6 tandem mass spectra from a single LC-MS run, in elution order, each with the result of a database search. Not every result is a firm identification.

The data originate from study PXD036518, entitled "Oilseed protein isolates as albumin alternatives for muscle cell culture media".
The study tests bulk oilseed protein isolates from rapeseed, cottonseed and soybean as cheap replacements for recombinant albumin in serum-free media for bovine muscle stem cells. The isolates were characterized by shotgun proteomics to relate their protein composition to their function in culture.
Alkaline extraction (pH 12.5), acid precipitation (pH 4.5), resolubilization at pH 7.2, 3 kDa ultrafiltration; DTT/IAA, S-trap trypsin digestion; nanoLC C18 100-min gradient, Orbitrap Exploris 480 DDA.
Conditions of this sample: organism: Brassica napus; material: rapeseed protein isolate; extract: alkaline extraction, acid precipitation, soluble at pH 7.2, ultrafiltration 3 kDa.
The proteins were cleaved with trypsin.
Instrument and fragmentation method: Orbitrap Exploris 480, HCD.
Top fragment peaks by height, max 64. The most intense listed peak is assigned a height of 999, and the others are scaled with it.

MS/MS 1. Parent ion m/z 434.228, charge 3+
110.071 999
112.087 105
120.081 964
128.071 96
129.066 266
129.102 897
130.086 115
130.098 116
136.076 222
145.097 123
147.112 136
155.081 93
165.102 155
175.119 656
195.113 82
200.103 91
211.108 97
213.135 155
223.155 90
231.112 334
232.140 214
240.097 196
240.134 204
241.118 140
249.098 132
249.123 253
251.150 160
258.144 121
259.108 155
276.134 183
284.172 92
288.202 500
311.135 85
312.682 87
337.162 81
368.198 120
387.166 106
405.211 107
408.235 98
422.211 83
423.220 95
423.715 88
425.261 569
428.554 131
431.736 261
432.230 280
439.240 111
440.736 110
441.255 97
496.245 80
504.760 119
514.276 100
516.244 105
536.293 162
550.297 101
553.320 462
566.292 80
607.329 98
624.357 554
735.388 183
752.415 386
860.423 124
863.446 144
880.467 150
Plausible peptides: no confident match

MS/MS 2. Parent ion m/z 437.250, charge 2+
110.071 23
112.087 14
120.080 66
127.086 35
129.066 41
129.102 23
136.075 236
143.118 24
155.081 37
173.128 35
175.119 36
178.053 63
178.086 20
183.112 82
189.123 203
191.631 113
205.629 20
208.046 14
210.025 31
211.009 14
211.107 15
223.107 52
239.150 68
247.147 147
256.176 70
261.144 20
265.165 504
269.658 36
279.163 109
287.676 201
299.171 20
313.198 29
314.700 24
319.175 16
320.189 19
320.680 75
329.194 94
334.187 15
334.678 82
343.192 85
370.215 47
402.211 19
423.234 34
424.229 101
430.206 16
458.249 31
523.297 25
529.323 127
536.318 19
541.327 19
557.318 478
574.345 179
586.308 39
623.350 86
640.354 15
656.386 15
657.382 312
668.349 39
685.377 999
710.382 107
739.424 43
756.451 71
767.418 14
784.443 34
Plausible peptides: {"VRGPFQVA": "almost certain, 98%"}
Theoretical neutral mass: 872.4868 Da | Bond coverage: 6 of 7
Matched peaks: b6 = 685.38; b5 = 557.32; a6 = 657.38; y2 = 189.12; a5 = 529.32; b5²⁺ = 279.16; b6²⁺ = 343.19; b6-NH3²⁺ = 334.68; a7 = 756.45; b2 = 256.18; b2-NH3 = 239.15; imm. F = 120.08; b6-NH3 = 668.35; GP internal = 155.08; GP-CO internal = 127.09; b7 = 784.44; RGPF internal = 458.25; b3 = 313.20; b4²⁺ = 205.63; y3-H2O = 299.17; GPFQ internal = 430.21; b6-H2O²⁺ = 334.19; b7-NH3 = 767.42; imm. R-NH3 = 112.09

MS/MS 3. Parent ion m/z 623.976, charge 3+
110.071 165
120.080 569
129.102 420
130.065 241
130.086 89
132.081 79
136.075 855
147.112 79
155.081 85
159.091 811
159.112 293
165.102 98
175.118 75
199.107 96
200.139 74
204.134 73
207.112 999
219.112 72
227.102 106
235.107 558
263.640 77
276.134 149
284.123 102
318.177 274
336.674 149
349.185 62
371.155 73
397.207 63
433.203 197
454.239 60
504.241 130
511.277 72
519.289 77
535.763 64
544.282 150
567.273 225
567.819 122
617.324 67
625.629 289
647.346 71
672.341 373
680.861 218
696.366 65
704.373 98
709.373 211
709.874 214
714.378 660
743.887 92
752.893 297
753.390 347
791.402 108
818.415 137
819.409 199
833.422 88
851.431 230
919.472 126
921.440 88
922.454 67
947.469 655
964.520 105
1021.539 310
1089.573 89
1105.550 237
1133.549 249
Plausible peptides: {"AYMSGPELGIHPLAN[Deamidated]GGGK": "almost certain, 99%"}
Theoretical neutral mass: 1868.9091 Da | Bond coverage: 15 of 18
Matched peaks: a2 = 207.11; imm. Y = 136.08; y8 = 714.38; b2 = 235.11; y1-H2O = 129.10; y16²⁺ iso1 = 753.39; y11 = 1021.54; y16²⁺ = 752.89; y4 = 318.18; y9 = 851.43; y14²⁺ = 680.86; y15²⁺ iso1 = 709.87; y15²⁺ = 709.37; y5 = 433.20; imm. H = 110.07; y17²⁺ = 818.42; y6 = 504.24; y12²⁺ = 567.82; PE internal = 227.10; y10 = 964.52; GPE internal = 284.12; PE-CO internal = 199.11; y16-H2O²⁺ = 743.89; y1-NH3 = 130.09; GP internal = 155.08; y1 = 147.11; SGPE internal = 371.16; y2 = 204.13; y11²⁺ = 511.28; PELGIH internal = 647.35; y7 = 617.32; GPEL internal = 397.21

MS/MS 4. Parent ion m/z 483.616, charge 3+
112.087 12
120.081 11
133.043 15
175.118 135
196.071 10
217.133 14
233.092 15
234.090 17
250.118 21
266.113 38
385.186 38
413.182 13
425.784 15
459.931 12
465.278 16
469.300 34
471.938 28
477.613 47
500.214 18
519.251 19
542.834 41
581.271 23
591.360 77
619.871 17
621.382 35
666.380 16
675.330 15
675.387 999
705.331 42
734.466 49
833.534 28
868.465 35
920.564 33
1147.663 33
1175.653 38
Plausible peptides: {"VQ[Ammonia-loss]GPFSVIRPPLR": "more likely than not, 75%"}
Matched peaks: y12²⁺ = 675.39; y1 = 175.12; y10²⁺ = 591.36; y6-NH3 = 734.47; parent-H2O³⁺ = 477.61; y9²⁺ = 542.83; Q[Ammonia-loss]GP internal = 266.11; y5-NH3 = 621.38; y8²⁺ = 469.30; y8-NH3 = 920.56; y7-NH3 = 833.53; b6-H2O = 581.27; b3-H2O = 250.12; y11²⁺ = 619.87; y4-NH3 = 465.28; y12-H2O²⁺ = 666.38; y7²⁺ = 425.78; Q[Ammonia-loss]GPF internal = 413.18; imm. R-NH3 = 112.09; imm. F = 120.08

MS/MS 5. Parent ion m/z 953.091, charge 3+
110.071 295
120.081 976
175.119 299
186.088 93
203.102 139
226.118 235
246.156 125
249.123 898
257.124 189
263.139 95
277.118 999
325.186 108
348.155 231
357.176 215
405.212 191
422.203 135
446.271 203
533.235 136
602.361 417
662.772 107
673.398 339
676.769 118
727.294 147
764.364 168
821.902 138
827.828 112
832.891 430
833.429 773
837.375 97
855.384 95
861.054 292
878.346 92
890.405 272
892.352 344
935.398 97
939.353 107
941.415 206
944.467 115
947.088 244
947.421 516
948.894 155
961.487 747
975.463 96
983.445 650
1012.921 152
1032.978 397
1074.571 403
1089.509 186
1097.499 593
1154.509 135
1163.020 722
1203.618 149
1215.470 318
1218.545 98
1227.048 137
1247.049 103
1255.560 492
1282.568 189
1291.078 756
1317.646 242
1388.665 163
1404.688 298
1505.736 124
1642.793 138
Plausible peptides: {"FEAGQMEVWDHTSNELQC[Carbamidomethyl]AGVTVAR + a sodium ion in place of a proton (+21.982 Da) (site open)": "highly likely, 90%"}
Matched peaks: b2 = 277.12; imm. F = 120.08; a2 = 249.12; y8 = 833.43; y23²⁺ = 1291.08; y9 = 961.49; y20²⁺ = 1163.02; y17²⁺ = 983.45; y19²⁺ = 1097.50; parent-NH3³⁺ = 947.42; y22²⁺ = 1255.56; y6 = 602.36; y10 = 1074.57; y18²⁺ = 1032.98; b15²⁺ = 892.35; y7 = 673.40; b10 = 1215.47; y1 = 175.12; y13 = 1404.69; imm. H = 110.07; y23³⁺ = 861.05; y16²⁺ = 890.41; parent-H2O³⁺ = 947.09; y12 = 1317.65; b3 = 348.16; NEL internal = 357.18; y4 = 446.27; AGQ internal = 257.12; y23-NH3²⁺ = 1282.57; b16²⁺ = 948.89; b17²⁺ = 1012.92; y11 = 1203.62; b12²⁺ = 727.29; y15 = 1642.79; y15²⁺ = 821.90; y21²⁺ = 1227.05; b5 = 533.24; y20-NH3²⁺ = 1154.51; y2 = 246.16; y14 = 1505.74; b11²⁺ = 676.77; y9-NH3 = 944.47; b14²⁺ = 827.83; y22-NH3²⁺ = 1247.05; y21-NH3²⁺ = 1218.55; y22³⁺ = 837.38; GQ internal = 186.09

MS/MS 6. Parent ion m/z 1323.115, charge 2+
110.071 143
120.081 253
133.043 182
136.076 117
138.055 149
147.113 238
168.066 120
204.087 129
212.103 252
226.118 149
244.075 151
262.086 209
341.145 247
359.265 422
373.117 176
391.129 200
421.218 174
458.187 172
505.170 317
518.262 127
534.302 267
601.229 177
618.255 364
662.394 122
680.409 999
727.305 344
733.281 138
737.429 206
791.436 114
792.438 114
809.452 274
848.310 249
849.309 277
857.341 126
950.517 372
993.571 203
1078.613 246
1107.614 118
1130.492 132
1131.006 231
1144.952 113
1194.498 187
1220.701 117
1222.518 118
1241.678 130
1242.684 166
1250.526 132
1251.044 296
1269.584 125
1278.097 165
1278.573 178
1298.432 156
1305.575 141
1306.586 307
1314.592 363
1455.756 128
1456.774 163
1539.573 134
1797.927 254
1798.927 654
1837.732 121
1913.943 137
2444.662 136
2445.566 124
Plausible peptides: {"C[Carbamidomethyl]TENLDDPSSADVYKPSLGYISTL": "highly likely, 90%"}
Theoretical neutral mass: 2644.2214 Da | Bond coverage: 9 of 23
Matched peaks: y9 = 950.52; b5 = 618.26; parent-NH3²⁺ = 1314.59; b4 = 505.17; y17 = 1797.93; b7 = 848.31; y10 = 1078.61; b2 = 262.09; b3 = 391.13; a1 = 133.04; b5-NH3 = 601.23; b3-H2O = 373.12; NLDD internal = 458.19; y11 iso1 = 1242.68; b2-H2O = 244.08; b6 = 733.28; y11 = 1241.68; PSLGY internal = 518.26; imm. Y = 136.08